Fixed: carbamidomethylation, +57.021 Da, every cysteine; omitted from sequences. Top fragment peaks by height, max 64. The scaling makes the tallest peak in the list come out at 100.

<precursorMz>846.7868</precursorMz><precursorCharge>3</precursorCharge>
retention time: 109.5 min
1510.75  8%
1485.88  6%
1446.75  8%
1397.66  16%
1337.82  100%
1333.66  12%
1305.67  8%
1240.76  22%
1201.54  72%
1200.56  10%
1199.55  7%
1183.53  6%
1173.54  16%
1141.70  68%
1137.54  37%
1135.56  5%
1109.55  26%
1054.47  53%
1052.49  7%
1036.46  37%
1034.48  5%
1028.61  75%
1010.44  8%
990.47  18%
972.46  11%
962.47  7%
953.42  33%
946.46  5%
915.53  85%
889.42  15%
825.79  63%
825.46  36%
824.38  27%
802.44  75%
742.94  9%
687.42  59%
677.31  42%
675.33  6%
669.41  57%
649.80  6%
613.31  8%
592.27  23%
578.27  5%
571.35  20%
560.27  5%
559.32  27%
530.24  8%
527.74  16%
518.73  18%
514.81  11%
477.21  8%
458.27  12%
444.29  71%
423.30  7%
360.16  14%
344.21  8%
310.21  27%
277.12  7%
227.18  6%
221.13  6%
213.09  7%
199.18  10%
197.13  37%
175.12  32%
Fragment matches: 1337.82 is y12+, 915.53 is y8+, 1028.61 is y9+, 802.44 is y7+, 1201.54 is b9+, 444.29 is y4+, 1141.70 is y10+, 825.79 is parent-CH4SO+++ iso1, 687.42 is y6+, 669.41 is y12++, 1054.47 is b8+, 677.31 is b5+, 1036.46 is b8-H2O+, 197.13 is internal-PV, 1137.54 is b9-CH4SO+, 825.46 is parent-CH4SO+++, 953.42 is b7+, 175.12 is y1+, 310.21 is internal-PVL, 824.38 is b6+, 559.32 is y5+, 592.27 is b9-H2O++, 1240.76 is y11+, 571.35 is y10++, 518.73 is b8-H2O++, 990.47 is b8-CH4SO+, 1397.66 is b11+, 1173.54 is a9+, 527.74 is b8++, 889.42 is b7-CH4SO+, 1333.66 is b11-CH4SO+, 458.27 is y8++, 514.81 is y9++, 199.18 is internal-LL-CO, 742.94 is y13++, 613.31 is b5-CH4SO+, 1446.75 is b12-CH4SO+, 477.21 is b7++, 1510.75 is b12+, 530.24 is b4+, 344.21 is y6++, 277.12 is internal-FE, 423.30 is internal-PVLL, 649.80 is b10++, 227.18 is internal-LL, 1183.53 is b9-H2O+
Sequence: [+27.9949]-RM[+15.9949]PTFFETFPVLLLDKDGIVR (0.70); RM[+15.9949]PT[+27.9949]FFETFPVLLLDKDGIVR (0.05); another sequence or form (0.25)
Measured neutral mass: 2537.339 Da

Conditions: Derived from Chlamydomonas reinhardtii. The study examines how the LHC-like protein LHL4, induced by UV-B and blue light photoreceptor signalling in Chlamydomonas reinhardtii, protects photosystem II under light stress. Crosslinking mass spectrometry was applied to LHL4-containing blue native gel bands from thylakoids to map its interaction with monomeric photosystem II core complexes. Digestion enzyme: trypsin. Source instrument: Orbitrap Exploris 480.